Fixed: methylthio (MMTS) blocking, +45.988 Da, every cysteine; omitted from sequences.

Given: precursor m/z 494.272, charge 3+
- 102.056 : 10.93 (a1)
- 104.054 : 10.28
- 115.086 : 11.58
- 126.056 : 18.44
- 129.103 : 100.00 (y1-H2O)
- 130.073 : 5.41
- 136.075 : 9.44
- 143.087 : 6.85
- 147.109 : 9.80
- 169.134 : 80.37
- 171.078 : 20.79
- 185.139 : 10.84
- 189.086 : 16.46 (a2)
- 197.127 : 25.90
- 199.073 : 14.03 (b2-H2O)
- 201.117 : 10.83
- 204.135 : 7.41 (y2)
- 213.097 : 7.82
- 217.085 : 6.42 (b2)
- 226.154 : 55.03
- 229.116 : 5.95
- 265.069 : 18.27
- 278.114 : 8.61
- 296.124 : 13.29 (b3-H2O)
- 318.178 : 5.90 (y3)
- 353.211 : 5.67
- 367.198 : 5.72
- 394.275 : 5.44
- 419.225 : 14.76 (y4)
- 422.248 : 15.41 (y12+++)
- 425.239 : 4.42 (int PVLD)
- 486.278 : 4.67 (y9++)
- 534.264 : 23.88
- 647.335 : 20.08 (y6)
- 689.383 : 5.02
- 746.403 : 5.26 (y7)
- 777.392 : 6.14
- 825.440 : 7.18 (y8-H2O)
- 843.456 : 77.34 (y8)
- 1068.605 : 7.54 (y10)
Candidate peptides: {"ESPVPKPVLDTNGK": "99%"}
Modified residues: none
Elemental formula: C65H109N17O22
Backbone bonds with an ion: 9 of 13
Observed mass: 1479.794 Da
Order taken from the database: E1-S2, P3-V4, L9-D10, G13-K14

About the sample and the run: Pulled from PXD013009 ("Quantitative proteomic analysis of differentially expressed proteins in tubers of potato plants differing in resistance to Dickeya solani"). Biological source: Solanum tuberosum. Sample details: material: tuber tissue. The protease here was trypsin. For these measurements the instrument was Q Exactive.